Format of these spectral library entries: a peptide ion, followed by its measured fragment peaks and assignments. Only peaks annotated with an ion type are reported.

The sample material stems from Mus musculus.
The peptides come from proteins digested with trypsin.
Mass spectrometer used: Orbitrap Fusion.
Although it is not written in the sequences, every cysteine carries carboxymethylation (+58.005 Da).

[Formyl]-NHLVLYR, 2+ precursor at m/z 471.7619
110.0714	28	imm. H
136.0759	5	imm. Y
158.0925	4	y1-NH3
175.1192	22	y1
185.1651	2	int. LV-CO
213.1601	3	int. LV
223.1557	2	int. HL-CO
249.1603	2	int. LY-CO
251.1509	3	int. HL
252.1098	29	a2
262.0941	24	b2-H2O
263.0781	15	b2-NH3
277.1559	1	int. LY
280.1046	76	b2
321.1566	13	y2-NH3
326.2447	1	int. LVL
338.1830	12	y2
365.1944	7	a3
375.1787	9	b3-H2O
376.1639	8	b3-NH3
393.1894	23	b3
400.7438	10	y6++
434.2406	5	y3-NH3
451.2675	36	y3
462.7577	45	precursor-H2O++
463.2556	50	precursor-H2O++ 13C
474.2467	5	b4-H2O
475.2350	4	b4-NH3
492.2576	10	b4
533.3093	3	y4-NH3
550.3360	100	y4
587.3307	2	b5-H2O
605.3414	3	b5
646.3989	1	y5-NH3
663.4195	73	y5
Assignment confidence: 85%

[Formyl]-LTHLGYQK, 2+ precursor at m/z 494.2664
101.0708	16	imm. Q
110.0709	81	imm. H
129.1017	82	y1-H2O
130.0859	27	y1-NH3
136.0752	47	imm. Y
147.1123	50	y1
225.1228	13	b2-H2O
257.1614	18	y2-H2O
258.1445	23	y2-NH3
275.1716	14	y2
352.1982	20	a3
362.1841	11	b3-H2O
373.2033	47	y6++
380.1931	100	b3
423.7271	12	y7++
485.2611	28	precursor-H2O++
485.7550	30	precursor-NH3++
550.2988	59	b5
608.3395	52	y5
713.3627	32	b6
745.4015	46	y6
Assignment confidence: 85%

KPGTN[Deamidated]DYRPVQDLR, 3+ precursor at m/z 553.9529
175.1189	14	y1
226.1555	5	b2
231.0608	6	int. N[Deamidated]D
288.2028	100	y2
523.7909	59	y8++
581.3063	10	y9++
614.2768	29	b6
686.8279	33	b12++
717.8519	13	y12++
718.3565	14	y12++ 13C
727.4136	9	y6
766.3788	60	y13++
Assignment confidence: 95%